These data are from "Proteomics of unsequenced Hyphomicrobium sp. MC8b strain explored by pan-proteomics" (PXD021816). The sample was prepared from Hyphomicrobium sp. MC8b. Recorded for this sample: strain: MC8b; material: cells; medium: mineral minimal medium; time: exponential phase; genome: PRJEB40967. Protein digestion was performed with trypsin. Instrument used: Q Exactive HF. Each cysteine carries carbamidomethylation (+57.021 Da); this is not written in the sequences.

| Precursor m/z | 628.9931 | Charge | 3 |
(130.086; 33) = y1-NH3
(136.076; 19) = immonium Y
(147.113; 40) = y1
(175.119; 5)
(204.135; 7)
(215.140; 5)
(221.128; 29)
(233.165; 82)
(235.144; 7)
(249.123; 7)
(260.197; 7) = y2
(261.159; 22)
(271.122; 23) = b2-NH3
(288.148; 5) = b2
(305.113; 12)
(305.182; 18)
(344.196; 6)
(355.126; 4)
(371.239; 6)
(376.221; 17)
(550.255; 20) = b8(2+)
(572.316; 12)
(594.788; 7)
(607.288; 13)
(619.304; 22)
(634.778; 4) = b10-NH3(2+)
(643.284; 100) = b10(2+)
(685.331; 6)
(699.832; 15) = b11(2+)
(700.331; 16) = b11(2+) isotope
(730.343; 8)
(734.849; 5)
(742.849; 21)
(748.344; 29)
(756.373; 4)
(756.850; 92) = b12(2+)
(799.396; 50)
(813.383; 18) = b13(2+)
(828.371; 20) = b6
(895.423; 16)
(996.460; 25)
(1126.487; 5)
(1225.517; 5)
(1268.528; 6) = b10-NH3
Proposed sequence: MRVYYDRDADINLIK
Match probability: 99%
Modifications: none
Calculated monoisotopic mass: 1883.9564 Da
Intensity explained: 48%
Measured neutral mass: 1883.957 Da
Residues the ladder does not order: M1-R2, V3-D6, R7-D8, A9-D10